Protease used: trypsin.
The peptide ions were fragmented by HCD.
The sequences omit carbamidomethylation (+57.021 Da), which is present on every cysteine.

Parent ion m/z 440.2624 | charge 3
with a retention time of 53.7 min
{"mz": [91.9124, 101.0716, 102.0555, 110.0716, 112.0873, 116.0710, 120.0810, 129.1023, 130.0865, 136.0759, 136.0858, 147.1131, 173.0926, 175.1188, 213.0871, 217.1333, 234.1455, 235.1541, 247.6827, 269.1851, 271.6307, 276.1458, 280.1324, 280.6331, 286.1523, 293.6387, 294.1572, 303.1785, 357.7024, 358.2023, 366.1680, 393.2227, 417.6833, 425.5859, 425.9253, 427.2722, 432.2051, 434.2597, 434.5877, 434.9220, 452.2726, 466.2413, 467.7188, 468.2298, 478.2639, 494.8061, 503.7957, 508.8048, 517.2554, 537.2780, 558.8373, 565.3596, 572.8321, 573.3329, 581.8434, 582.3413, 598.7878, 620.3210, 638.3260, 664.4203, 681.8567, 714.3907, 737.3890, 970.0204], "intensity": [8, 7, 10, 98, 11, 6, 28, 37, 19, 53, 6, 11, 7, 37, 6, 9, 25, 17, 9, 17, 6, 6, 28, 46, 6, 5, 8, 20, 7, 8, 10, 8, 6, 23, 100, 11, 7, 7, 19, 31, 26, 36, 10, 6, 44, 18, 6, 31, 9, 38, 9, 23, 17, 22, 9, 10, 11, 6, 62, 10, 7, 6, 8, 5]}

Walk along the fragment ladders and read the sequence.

With m/z 440.2624 and charge 3+, the precursor has a neutral mass of 1317.765 Da.

The y series is read from the C-terminus and starts from water plus a proton (19.018):
y1 175.1188: +156.1010 = R
y2 303.1785: +128.0597 = Q
y3 466.2413: +163.0628 = Y
y4 537.2780: +71.0367 = A
y5 638.3260: +101.0480 = T
y6 737.3890: +99.0630 = V
Gap between the last y ion and the whole peptide (MH+): 581.38 = an unresolved gap

From these steps alone: [gap 581.38]VTAYQR.

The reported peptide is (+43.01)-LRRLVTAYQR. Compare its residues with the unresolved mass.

581.38: (+43.01)-LRRL, 581.376 by calculation
The whole peptide comes to 1317.763 Da, against 1317.765 measured.

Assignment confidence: 0.99
Labelled peaks:
* 175.1188 = y(1)
* 303.1785 = y(2)
* 466.2413 = y(3)
* 537.2780 = y(4)
* 638.3260 = y(5)
* 737.3890 = y(6)
* 503.7957 = y(8)^2
* 581.8434 = y(9)^2
* 235.1541 = b(3)^2
* 427.2722 = b(7)^2
* 508.8048 = b(8)^2
* 572.8321 = b(9)^2
* 286.1523 = y(2)-NH3
* 620.3210 = y(5)-H2O
* 573.3329 = y(9)-NH3^2
* 452.2726 = b(3)-NH3
* 565.3596 = b(4)-NH3
* 664.4203 = b(5)-NH3
* 129.1023 = a(1)
* 434.2597 = prec-H2O^3
* 434.5877 = prec-NH3^3
* 173.0926 = int(TA)
* 101.0716 = Imm-Q
* 112.0873 = Imm-R-NH3
* 136.0759 = Imm-Y
* 582.3413 = y(9)^2 isotope